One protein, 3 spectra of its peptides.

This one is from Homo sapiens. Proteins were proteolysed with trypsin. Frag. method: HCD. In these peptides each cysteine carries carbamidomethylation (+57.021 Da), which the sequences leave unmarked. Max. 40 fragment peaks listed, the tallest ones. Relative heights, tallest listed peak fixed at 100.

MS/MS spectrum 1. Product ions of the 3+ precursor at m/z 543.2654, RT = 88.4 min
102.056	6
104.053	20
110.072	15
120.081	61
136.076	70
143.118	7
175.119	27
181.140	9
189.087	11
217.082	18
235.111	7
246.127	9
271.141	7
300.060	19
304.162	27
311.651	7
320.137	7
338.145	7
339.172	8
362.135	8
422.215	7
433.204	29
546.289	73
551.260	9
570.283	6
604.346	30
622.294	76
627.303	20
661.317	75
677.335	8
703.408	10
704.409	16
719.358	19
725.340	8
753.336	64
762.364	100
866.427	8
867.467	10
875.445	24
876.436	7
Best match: [Acetyl]-NKHEAMITDLEER
P(correct): 99%
Fragment ions:
- 762.36: y6+
- 622.29: b5+
- 661.32: y5+
- 546.29: y4+
- 753.34: b6+
- 433.20: y3+
- 175.12: y1+
- 304.16: y2+
- 875.45: y7+
- 104.05: immonium M
- 217.08: internal-TD
- 110.07: immonium H
- 189.09: internal-TD-CO
- 551.26: b4+
- 725.34: a6+
- 866.43: b7+
- 422.22: b3+
- 338.15: internal-HEA
- 320.14: internal-HEA-H2O
- 311.65: b5++
- 102.06: immonium E

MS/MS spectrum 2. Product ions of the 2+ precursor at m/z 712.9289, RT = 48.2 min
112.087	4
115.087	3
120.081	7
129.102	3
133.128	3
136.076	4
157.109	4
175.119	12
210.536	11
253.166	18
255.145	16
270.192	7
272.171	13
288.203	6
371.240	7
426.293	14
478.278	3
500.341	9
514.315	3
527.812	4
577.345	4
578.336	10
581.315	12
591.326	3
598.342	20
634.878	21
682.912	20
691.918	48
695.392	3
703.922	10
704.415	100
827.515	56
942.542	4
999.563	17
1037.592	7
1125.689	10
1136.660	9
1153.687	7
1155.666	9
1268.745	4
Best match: LRRGDLPFVVPR
P(correct): 98%
Fragment ions:
- 704.42: precursor-NH3++
- 827.52: y7+
- 598.34: b5+
- 253.17: b2-NH3+
- 999.56: y9+
- 255.15: y2-NH3+
- 426.29: b3+
- 272.17: y2+
- 581.32: b5-NH3+
- 175.12: y1+
- 703.92: precursor-H2O++
- 578.34: y10++
- 1125.69: a10+
- 1155.67: y10+
- 1136.66: b10-NH3+
- 120.08: immonium F
- 1153.69: b10+
- 270.19: b2+
- 1037.59: b9-NH3+
- 371.24: y3+
- 112.09: immonium R-NH3
- 157.11: y1-H2O+
- 527.81: b9++
- 577.35: b10++
- 942.54: y8+
- 478.28: b8++

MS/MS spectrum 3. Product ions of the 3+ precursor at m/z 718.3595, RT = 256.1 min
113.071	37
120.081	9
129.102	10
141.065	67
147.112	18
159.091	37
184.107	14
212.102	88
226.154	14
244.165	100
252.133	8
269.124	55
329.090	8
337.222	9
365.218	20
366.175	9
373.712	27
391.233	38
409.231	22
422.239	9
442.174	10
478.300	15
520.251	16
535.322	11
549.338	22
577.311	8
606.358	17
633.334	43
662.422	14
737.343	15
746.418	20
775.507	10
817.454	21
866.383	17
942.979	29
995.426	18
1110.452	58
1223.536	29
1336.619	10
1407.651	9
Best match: [Carbamyl]-PAGPPGILALLDEECWFPK
P(correct): 99%
Fragment ions:
- 244.17: y2+
- 212.10: b2+
- 141.07: b1+
- 1110.45: y8+
- 269.12: b3+
- 633.33: b7+
- 391.23: y3+
- 113.07: a1+
- 159.09: immonium W
- 1223.54: y9+
- 942.98: y16++
- 549.34: internal-PPGILA
- 817.45: b9+
- 746.42: b8+
- 365.22: internal-PPGI
- 995.43: y7+
- 147.11: y1+
- 866.38: y6+
- 520.25: b6+
- 737.34: y5+
- 478.30: internal-PPGIL
- 226.15: y2-H2O+
- 184.11: a2+
- 129.10: y1-H2O+
- 1336.62: y10+
- 366.18: b4+
- 120.08: immonium F
- 1407.65: y11+
- 252.13: internal-GPP
- 577.31: y4+

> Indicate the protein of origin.
Myosin-9 (MYH9, P35579).